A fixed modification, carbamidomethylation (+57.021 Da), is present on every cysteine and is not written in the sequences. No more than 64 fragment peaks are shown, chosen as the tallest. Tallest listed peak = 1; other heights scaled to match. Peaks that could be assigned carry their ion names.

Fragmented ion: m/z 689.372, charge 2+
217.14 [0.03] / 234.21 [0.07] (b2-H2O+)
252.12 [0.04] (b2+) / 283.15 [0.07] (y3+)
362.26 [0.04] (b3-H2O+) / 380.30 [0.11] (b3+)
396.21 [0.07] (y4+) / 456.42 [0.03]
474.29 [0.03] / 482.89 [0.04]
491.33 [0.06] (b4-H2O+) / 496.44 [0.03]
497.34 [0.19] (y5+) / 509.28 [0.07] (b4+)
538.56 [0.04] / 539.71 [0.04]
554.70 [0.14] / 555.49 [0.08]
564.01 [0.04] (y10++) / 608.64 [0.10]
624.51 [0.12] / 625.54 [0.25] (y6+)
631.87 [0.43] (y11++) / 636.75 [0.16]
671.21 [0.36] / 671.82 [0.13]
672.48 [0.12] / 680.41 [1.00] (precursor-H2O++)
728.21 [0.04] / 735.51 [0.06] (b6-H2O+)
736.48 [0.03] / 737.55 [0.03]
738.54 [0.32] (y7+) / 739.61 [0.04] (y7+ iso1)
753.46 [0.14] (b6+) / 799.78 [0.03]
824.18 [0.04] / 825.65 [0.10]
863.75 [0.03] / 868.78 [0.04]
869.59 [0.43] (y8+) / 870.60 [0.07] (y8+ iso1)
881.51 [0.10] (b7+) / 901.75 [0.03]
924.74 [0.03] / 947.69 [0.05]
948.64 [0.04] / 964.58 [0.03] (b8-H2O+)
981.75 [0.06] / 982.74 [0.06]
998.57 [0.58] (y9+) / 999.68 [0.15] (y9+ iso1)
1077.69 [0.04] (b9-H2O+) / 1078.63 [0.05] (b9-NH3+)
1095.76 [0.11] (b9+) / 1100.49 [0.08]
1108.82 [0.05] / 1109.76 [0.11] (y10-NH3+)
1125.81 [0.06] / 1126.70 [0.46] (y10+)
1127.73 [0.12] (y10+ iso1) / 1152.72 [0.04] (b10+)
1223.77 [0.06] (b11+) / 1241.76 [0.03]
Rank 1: DK[Label:13C(6)15N(2)]QEMLQTIGAK[Label:13C(6)15N(2)]
Confidence: confident
Modified residues: a heavy SILAC label on K2 and a heavy SILAC label on K12; Molecular formula: C45[13C]12H100N12[15N]4O20S; Calculated monoisotopic mass: 1376.7304 Da; Bond coverage: 11 of 11; Species: Staphylococcus aureus; Observed mass: 1376.729 Da

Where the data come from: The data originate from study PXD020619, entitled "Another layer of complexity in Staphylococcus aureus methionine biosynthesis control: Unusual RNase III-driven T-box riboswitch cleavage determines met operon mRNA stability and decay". Origin (species): Staphylococcus aureus subsp. aureus str. Newman. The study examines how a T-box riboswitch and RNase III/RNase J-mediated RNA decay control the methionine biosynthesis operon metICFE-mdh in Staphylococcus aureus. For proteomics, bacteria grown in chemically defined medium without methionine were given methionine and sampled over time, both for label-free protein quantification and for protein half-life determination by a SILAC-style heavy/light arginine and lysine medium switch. Experimental condition: strain: Newman; material: cells; medium: chemically defined medium without methionine; treatment: methionine addition after methionine deprivation; dose: 10 mM methionine. The proteins underwent trypsin digestion. Fragment masses are of low resolution, good to about 0.5 m/z.